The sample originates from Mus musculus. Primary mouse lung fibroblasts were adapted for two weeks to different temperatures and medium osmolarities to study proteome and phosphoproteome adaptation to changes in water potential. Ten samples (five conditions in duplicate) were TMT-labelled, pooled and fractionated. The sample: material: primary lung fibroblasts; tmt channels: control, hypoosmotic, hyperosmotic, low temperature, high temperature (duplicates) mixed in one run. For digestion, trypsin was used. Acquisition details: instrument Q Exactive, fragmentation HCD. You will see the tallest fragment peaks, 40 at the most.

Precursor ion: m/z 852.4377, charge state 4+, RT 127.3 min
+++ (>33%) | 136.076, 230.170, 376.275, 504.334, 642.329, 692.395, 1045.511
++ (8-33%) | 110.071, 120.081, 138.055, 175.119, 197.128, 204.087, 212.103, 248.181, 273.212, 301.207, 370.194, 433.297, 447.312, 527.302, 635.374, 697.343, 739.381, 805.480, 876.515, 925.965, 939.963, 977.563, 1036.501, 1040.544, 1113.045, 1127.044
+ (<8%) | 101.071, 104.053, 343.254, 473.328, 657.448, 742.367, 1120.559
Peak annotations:
m/z 642.329: b4
m/z 692.395: y5
m/z 136.076: imm Y
m/z 230.170: tag ion
m/z 376.275: y1
m/z 504.334: y3
m/z 301.207: b1
m/z 635.374: y4
m/z 805.480: y6
m/z 212.103: PN internal
m/z 447.312: y2
m/z 977.563: y8
m/z 876.515: y7
m/z 273.212: a1
m/z 527.302: b3
m/z 739.381: b5
m/z 104.053: imm M
Best candidate: (+229.16)-APEDPLSM(+15.99)SC(+57.02)TRPPSAPNYLTAIGMGAK(+229.16)
Reliability: fairly high, 90%
Alternative assignments: -
Mods: a TMT 6/10/11-plex tag on the N-terminus, oxidation on M8, carbamidomethylation on C10 and a TMT 6/10/11-plex tag on K28
Molecular formula: C141[13C]8H242N36[15N]2O46S3
Explained intensity: 70%
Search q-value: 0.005
Taxon: Mus musculus